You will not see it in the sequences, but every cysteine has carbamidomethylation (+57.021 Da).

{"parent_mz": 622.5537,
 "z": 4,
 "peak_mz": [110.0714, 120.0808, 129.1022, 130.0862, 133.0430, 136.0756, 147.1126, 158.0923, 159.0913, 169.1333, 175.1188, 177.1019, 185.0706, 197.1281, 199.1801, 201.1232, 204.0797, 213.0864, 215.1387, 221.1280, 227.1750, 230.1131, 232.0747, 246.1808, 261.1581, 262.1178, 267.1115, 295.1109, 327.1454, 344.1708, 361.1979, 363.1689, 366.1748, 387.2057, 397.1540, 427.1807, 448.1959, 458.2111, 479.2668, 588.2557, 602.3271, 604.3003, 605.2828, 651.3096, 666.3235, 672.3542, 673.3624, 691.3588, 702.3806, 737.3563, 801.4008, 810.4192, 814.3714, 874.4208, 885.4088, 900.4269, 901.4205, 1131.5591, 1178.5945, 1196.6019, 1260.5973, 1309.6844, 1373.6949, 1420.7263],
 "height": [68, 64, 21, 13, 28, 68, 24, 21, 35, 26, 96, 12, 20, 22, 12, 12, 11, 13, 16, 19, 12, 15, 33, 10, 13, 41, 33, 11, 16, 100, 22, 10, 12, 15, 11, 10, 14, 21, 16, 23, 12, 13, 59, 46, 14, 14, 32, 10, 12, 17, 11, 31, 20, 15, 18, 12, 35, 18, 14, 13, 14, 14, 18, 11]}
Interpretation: HEVIGDYATQIESGIHASSLGM[+15.9949]R
How sure: 0.99
Other candidates: none found
Modified residues: oxidation on M22
Formula: C105H167N31O37S
Precursor error: -0.1 ppm
Cleavages seen: 13 of 22
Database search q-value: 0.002
Peak assignments:
| m/z | ion |
|---|---|
| 175.1188 | y1 |
| 110.0714 | imm H |
| 136.0756 | imm Y |
| 651.3096 | b6 |
| 267.1115 | b2 |
| 673.3624 | y7-CH4SO |
| 810.4192 | y8-CH4SO |
| 158.0923 | y1-NH3 |
| 814.3714 | b7 |
| 885.4088 | b8 |
| 1131.5591 | y11 |
| 1373.6949 | y13 |
| 737.3563 | y7 |
| 479.2668 | b4 |
| 874.4208 | y8 |
| 1309.6844 | y13-CH4SO |
| 1260.5973 | y12 |
| 666.3235 | y6 |
| 1196.6019 | y12-CH4SO |
| 366.1748 | b3 |
| 602.3271 | y6-CH4SO |

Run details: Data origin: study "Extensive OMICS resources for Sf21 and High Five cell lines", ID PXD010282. Species in the dataset: Spodoptera frugiperda and Trichoplusia ni. Experimental condition: strain: Sf21; material: cells; extract: tryptic peptides, high pH reversed-phase prefractionated; method: MaxQuant Andromeda peak list, HCD FTMS. Proteins were digested with trypsin. Where isotope peaks gave a fragment's charge, it was converted to its singly charged m/z.